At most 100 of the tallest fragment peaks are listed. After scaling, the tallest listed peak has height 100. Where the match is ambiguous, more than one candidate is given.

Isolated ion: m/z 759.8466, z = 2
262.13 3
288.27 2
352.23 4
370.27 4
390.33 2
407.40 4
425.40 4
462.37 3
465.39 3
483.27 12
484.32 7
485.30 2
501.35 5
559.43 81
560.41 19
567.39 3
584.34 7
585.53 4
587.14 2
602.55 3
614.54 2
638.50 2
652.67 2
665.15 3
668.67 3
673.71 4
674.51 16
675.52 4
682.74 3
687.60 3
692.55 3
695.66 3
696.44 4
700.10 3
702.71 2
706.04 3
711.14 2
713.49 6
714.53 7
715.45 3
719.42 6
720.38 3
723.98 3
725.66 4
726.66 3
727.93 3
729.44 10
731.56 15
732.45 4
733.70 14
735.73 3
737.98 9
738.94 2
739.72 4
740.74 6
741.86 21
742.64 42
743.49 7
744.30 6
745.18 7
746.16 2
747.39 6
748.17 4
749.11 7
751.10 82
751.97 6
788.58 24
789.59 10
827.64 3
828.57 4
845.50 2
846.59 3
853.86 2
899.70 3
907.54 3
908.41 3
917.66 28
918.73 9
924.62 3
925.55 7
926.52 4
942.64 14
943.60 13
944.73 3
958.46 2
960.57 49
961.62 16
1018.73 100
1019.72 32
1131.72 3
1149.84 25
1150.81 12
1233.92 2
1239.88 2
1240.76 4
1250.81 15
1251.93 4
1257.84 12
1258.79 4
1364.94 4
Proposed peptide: GPNTMTENDPSISR, almost certain, 99%
Modified residues: none; Molecular formula: C60H99N19O25S; Matched intensity: 66%; Measured neutral mass: 1517.679 Da; Order not shown by the fragments: G1-N3, P10-I12, S13-R14
What each peak is: 483.27 -> b5-H2O, 501.35 -> b5, 559.43 -> y5, 560.41 -> y5+i, 602.55 -> b6, 674.51 -> y6, 675.52 -> y6+i, 713.49 -> b7-H2O, 714.53 -> b7-NH3, 715.45 -> b7-NH3+i, 731.56 -> b7, 732.45 -> b7+i, 751.10 -> precursor-H2O(2+), 788.58 -> y7, 789.59 -> y7+i, 827.64 -> b8-H2O, 828.57 -> b8-NH3, 845.50 -> b8, 899.70 -> y8-H2O, 917.66 -> y8, 918.73 -> y8+i, 942.64 -> b9-H2O, 960.57 -> b9, 961.62 -> b9+i, 1018.73 -> y9, 1019.72 -> y9+i, 1131.72 -> y10-H2O, 1149.84 -> y10, 1150.81 -> y10+i, 1240.76 -> b12-NH3, 1250.81 -> y11, 1251.93 -> y11+i, 1257.84 -> b12, 1258.79 -> b12+i

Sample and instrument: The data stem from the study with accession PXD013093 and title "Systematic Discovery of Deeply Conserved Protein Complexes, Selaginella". Organism of origin: Selaginella moellendorffii. The digest was prepared with trypsin. Measured on Orbitrap Fusion Lumos. Fragments were measured at unit resolution, so match them within 0.5 m/z.